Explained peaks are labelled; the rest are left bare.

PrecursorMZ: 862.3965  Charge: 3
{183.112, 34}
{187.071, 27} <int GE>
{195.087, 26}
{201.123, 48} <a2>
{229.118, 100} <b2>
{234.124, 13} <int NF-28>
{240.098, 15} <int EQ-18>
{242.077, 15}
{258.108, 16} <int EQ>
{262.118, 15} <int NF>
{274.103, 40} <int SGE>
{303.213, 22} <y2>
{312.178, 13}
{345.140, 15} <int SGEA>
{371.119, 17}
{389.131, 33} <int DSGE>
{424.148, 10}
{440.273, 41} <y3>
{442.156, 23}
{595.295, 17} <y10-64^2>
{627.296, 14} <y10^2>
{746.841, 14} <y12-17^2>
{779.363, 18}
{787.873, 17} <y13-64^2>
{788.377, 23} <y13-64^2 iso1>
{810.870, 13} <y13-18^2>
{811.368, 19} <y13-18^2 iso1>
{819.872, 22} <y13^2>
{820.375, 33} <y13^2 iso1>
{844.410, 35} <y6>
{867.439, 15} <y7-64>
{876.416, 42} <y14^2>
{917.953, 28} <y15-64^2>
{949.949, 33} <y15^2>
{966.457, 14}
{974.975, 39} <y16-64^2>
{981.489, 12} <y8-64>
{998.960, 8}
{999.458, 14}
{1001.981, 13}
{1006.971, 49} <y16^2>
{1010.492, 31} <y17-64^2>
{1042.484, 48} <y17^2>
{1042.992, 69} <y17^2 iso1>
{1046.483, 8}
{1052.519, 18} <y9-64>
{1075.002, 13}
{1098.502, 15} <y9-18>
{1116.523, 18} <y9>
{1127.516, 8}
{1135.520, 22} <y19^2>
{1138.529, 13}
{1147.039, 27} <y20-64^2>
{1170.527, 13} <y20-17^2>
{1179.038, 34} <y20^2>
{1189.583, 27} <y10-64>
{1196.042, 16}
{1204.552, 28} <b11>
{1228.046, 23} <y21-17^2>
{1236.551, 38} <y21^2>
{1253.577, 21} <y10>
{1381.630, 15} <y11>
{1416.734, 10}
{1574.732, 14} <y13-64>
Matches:
  IDSGEANFIEQQHANSQM[+15.9949]EHRK (high)
Mods: oxidation on M18 | Elemental formula: C106H165N35O39S | Theoretical neutral mass: 2584.1725 Da | Bond coverage: 14 of 21 | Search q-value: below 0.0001 | Protein: Damage-inducible protein J (VSAL_p840_54, B6ET25) | Organism: Aliivibrio salmonicida | Order not shown by the fragments: G4-E5, E10-Q11, A14-S16, Q17-E19, R21-K22

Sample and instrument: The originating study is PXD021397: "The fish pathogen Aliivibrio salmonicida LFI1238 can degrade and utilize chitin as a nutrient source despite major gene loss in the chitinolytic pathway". Origin (species): Aliivibrio salmonicida LFI1238. Conditions of this sample: strain: LFI1238; medium: minimal medium with 1% beta-chitin as sole carbon source; time: mid-exponential phase. The digesting enzyme was trypsin. The instrument was Q Exactive, and the fragmentation method was HCD.